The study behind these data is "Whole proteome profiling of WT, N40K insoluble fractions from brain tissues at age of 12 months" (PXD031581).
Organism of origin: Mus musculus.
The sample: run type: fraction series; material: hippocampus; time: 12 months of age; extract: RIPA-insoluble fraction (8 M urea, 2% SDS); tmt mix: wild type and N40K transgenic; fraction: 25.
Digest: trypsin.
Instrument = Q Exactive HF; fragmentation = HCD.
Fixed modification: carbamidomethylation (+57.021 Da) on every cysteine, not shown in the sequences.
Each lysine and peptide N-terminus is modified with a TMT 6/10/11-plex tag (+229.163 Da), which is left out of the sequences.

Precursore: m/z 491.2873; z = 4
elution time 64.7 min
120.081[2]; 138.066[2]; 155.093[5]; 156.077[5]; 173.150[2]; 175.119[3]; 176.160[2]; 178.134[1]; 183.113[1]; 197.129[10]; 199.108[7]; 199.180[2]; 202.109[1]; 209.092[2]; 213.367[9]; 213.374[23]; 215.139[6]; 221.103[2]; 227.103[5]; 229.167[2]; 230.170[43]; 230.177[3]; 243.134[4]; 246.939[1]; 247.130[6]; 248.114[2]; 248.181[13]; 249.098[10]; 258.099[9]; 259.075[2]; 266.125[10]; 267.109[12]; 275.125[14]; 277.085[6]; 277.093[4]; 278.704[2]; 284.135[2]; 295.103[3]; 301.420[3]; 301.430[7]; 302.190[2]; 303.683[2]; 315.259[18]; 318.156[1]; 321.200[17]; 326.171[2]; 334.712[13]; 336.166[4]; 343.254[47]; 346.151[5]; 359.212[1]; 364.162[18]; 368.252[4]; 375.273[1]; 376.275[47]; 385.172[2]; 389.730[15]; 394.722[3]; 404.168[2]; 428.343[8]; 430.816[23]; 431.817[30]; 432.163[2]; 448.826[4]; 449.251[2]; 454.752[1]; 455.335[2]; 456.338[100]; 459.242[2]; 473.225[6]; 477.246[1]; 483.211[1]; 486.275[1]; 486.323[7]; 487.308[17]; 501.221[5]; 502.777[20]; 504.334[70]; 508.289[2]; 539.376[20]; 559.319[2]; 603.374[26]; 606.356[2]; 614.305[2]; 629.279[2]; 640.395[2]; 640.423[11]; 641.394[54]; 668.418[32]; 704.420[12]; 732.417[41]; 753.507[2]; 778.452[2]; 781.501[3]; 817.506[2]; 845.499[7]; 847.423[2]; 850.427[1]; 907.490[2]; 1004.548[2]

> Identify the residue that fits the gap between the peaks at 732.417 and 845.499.
That is a gap of 113.082, so it matches leucine or isoleucine (L/I) (residue mass 113.084).

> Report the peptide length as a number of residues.
12 residues long.

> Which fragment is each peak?
376.275 (y1 +K), 504.334 (y2 +Q), 641.394 (y3 +H), 321.200 (y3++), 778.452 (y4 +H), 389.730 (y4++), 907.490 (y5 +E), 1004.548 (y6 +P), 502.777 (y6++), 559.319 (y7++ +I), 343.254 (b1 +L), 456.338 (b2 +L), 603.374 (b3 +M[Oxidation]), 732.417 (b4 +E), 845.499 (b5 +I), 486.323 (y2-H2O), 487.308 (y2-NH3), 539.376 (b3-CH4SO), 668.418 (b4-CH4SO), 781.501 (b5-CH4SO), 315.259 (a1), 428.343 (a2), 704.420 (a4), 817.506 (a5), 199.108 (internal PE-CO), 209.092 (internal PE-H2O), 215.139 (internal EI-CO), 227.103 (internal PE), 243.134 (internal EI), 247.130 (internal HH-CO), 249.098 (internal EH-H2O), 259.075 (internal M[Oxidation]E-H2O), 266.125 (internal HQ), 267.109 (internal EH), 275.125 (internal HH), 277.085 (internal M[Oxidation]E), 346.151 (internal PEH-H2O), 364.162 (internal PEH), 404.168 (internal EHH), 477.246 (internal IPEH), 501.221 (internal PEHH), 629.279 (internal PEHHQ), 230.170 (whole tag)

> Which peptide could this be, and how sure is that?
LLM[Oxidation]EIIPEHHQK
Chance of being right: 99%
Also possible: none found

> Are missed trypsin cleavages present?
The peptide contains none.

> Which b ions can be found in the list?
b1, b2, b3, b4 and b5.

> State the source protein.
Exocyst complex component 7 (Exoc7, O35250), residues 330 to 341; it is shared, with other genes numbering 1.